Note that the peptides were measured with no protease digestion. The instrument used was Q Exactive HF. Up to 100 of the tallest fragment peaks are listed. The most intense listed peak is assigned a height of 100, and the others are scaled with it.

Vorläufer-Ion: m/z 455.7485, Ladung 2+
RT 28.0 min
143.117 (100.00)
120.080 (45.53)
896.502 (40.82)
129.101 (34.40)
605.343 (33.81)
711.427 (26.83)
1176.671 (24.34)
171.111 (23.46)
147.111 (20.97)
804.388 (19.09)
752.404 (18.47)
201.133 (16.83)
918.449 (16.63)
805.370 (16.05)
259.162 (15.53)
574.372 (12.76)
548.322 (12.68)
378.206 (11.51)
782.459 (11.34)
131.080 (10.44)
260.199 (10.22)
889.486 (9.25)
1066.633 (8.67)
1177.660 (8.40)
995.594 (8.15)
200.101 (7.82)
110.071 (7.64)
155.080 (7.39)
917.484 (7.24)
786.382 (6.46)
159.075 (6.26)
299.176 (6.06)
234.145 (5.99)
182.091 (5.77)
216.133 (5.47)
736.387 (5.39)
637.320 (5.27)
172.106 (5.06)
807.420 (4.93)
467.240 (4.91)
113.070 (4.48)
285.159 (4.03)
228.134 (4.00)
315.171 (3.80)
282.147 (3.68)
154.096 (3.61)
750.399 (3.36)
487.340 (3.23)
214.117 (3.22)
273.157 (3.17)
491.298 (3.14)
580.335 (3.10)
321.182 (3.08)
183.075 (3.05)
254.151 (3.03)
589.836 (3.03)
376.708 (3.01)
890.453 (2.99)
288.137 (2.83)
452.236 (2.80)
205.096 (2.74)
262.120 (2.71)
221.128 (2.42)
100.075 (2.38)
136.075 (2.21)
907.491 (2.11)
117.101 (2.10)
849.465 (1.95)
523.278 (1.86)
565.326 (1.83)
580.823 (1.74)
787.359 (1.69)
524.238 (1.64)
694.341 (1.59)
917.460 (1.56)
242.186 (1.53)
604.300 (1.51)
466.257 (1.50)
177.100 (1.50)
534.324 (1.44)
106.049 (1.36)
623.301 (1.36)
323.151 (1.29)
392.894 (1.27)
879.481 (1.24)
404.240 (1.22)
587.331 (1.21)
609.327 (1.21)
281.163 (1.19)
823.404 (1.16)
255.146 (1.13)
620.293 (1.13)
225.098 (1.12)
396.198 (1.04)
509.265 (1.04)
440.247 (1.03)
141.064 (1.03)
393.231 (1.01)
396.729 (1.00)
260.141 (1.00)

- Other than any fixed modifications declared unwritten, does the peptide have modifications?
  No modification to report.

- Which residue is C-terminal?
  S, serine.

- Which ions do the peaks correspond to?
  106.049 -> y1 +S | 234.145 -> y2 +K | 321.182 -> y3 +S | 378.206 -> y4 +G | 491.298 -> y5 +L | 548.322 -> y6 +G | 605.343 -> y7 +G | 752.404 -> y8 +F | 376.708 -> y8^2 | 159.075 -> b2 +GT | 216.133 -> y2-H2O | 587.331 -> y7-H2O | 141.064 -> b2-H2O | 288.137 -> b3-H2O | 131.080 -> a2 | 228.134 -> internal GGL | 255.146 -> internal GSK-H2O | 262.120 -> internal FGG | 273.157 -> internal GSK | 285.159 -> internal GGLG | 315.171 -> internal GLGS | 120.080 -> immonium F

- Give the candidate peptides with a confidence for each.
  {"GTFGGLGSKS": "very high, 99%"}